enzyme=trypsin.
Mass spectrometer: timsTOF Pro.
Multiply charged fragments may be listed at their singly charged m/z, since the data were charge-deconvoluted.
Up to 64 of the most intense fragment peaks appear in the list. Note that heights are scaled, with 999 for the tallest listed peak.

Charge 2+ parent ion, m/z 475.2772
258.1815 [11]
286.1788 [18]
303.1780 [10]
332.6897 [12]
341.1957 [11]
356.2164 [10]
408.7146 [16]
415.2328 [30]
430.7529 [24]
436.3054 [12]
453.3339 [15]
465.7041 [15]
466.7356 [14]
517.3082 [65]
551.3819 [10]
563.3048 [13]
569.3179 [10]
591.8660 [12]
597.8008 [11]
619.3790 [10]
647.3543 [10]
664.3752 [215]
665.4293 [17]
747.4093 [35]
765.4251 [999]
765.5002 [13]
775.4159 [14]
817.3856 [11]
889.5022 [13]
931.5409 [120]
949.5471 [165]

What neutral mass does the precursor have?
It is 948.540 Da, since (m/z − 1.00728) × 2 gives that value.

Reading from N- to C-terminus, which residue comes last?
Residue: arginine (R).

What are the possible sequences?
* AITFK[+86.0368]QR	90%

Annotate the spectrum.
{"765.4251": "y5", "664.3752": "y4", "949.5471": "precursor", "517.3082": "y3", "747.4093": "y5-H2O", "415.2328": "b4-H2O", "430.7529": "y6-H2O(2+)", "286.1788": "b3", "332.6897": "y4(2+)", "258.1815": "a3", "647.3543": "y4-NH3", "303.1780": "y2"}

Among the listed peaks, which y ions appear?
y2, y3, y4 and y5.

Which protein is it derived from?
Laminin subunit alpha-4 (Lama4, P97927), residues 501 to 507.

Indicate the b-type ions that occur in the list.
b3.

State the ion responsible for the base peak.
m/z 765.4251 is labelled y5, which refers to the last 5 residues (TFKQR), charge 1+.